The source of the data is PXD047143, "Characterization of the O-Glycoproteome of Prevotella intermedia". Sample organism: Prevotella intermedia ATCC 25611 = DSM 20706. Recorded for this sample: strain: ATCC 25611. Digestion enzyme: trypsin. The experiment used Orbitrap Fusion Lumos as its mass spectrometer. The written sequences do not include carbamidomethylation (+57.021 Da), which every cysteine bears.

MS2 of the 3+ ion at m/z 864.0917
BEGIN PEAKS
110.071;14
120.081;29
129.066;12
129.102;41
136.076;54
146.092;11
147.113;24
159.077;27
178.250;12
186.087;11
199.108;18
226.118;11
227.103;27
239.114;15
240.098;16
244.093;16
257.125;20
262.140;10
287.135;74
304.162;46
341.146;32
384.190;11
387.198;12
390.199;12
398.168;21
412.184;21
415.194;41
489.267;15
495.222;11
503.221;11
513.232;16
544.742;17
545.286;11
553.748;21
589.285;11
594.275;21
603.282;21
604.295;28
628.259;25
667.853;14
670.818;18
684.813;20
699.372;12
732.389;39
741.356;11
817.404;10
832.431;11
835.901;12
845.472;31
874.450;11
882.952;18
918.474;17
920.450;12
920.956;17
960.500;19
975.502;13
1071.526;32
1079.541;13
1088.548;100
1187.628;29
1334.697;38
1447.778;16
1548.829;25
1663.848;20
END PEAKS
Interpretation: TGQQPENATN(+0.98)TIFVQDIKDVQDK - confident
Calculated mass: 2589.2558 Da
Intensity explained: 63%
Taxon: Prevotella intermedia
Precursor neutral mass: 2589.253 Da
Order not shown by the fragments: T1-G2, P5-E6, V14-Q15
Fragment ions:
147.113  y1 +K
262.140  y2 +D
390.199  y3 +Q
489.267  y4 +V
604.295  y5 +D
732.389  y6 +K
845.472  y7 +I
960.500  y8 +D
1187.628  y10 +VQ
1334.697  y11 +F
667.853  y11^2
1447.778  y12 +I
1548.829  y13 +T
1663.848  y14 +N(+0.98)
832.431  y14^2
882.952  y15^2 +T
918.474  y16^2 +A
975.502  y17^2 +N
159.077  b2 +TG
287.135  b3 +Q
415.194  b4 +Q
129.102  y1-18
1071.526  y9-17
874.450  y15-17^2
1079.541  y19-18^2
398.168  b4-17
495.222  b5-17
387.198  a4
186.087  GQ internal
199.108  PE-28 internal
226.118  QP internal
227.103  PE internal
244.093  EN internal
257.125  QQ internal
341.146  PEN internal
412.184  PENA internal
513.232  PENAT internal
628.259  PENATN(+0.98) internal
120.081  imm. F